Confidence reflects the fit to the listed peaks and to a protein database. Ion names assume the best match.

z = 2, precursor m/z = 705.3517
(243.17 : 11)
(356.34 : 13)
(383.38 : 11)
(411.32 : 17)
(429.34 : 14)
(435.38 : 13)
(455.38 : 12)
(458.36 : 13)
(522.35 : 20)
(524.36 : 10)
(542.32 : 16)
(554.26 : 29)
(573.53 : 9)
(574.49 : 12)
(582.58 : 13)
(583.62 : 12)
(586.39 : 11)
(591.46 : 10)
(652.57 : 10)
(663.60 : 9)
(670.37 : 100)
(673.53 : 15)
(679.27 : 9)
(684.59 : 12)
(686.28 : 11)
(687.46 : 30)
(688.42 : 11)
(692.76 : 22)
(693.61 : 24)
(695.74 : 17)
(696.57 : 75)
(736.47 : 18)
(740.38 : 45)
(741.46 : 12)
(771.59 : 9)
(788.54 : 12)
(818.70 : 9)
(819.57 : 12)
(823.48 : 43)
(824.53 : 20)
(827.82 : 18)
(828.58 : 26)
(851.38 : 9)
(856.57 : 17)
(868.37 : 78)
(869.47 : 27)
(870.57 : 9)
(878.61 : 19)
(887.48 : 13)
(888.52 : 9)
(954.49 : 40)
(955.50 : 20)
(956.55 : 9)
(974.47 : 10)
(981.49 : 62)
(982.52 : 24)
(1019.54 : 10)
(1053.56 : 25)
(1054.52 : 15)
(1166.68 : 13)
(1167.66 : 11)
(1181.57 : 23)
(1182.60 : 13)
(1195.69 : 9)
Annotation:
  554.26 y4
  740.38 y5 +W
  868.37 y6 +Q
  981.49 y7 +I
  1181.57 y9 +SI
  591.46 y9²⁺
  429.34 b4
  542.32 b5 +I
  670.37 b6 +Q
  856.57 b7 +W
  1019.54 b8 +Y
  851.38 y6-NH3
  411.32 b4-H2O
  524.36 b5-H2O
  696.57 precursor-H2O²⁺
  741.46 y5+i
  869.47 y6+i
  982.52 y7+i
  1182.60 y9+i
What it could be: {"IDSIIQWYEDK": 0.99}
Molecular formula: C65H96N14O21
Calculated mass: 1408.6874 Da
Precursor error: +1.0 ppm
Share of listed intensity explained: 46%
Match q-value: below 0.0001
Observed mass: 1408.689 Da
Order not fixed by the main ion series: I1-D2, S3-I4, E9-K11

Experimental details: The sample comes from Magallana gigas. Recorded for this sample: material: gill mitochondria; extract: phosphoprotein-enriched mitochondrial proteins. The peptides result from digestion with trypsin. MS2 resolution: low (0.5 m/z tolerance).